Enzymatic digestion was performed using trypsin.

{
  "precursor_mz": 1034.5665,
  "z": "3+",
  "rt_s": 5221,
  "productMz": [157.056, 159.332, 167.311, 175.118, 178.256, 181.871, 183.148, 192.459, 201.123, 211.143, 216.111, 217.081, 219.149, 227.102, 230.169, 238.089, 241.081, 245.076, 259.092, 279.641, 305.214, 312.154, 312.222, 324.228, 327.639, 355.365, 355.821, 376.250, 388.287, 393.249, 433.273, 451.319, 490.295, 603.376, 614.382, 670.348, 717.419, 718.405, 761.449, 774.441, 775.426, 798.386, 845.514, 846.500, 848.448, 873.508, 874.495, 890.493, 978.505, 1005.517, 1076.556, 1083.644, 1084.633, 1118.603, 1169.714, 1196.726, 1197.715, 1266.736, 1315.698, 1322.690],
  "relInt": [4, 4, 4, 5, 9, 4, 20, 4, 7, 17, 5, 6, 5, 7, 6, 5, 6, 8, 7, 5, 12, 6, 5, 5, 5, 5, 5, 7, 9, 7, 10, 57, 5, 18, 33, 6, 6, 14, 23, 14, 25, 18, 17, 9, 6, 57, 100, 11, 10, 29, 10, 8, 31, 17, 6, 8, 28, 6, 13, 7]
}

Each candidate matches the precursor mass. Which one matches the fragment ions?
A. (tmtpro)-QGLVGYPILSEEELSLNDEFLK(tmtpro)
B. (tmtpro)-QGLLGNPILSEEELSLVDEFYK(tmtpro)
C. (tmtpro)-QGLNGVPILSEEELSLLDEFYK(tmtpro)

Answer: C, (tmtpro)-QGLNGVPILSEEELSLLDEFYK(tmtpro). Matched b and y ion counts: 4 for A, 8 for B and 14 for C.

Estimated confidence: 0.99
Matched peaks: 305.214 = cleaved tag, 324.228 = int. PIL, 433.273 = b1, 451.319 = y1, 490.295 = b2, 603.376 = b3, 614.382 = y2, 717.419 = b4, 761.449 = y3, 774.441 = b5, 845.514 = a6, 873.508 = b6, 890.493 = y4, 1005.517 = y5, 1083.644 = b8, 1118.603 = y6, 1196.726 = b9, 1266.736 = b10-NH3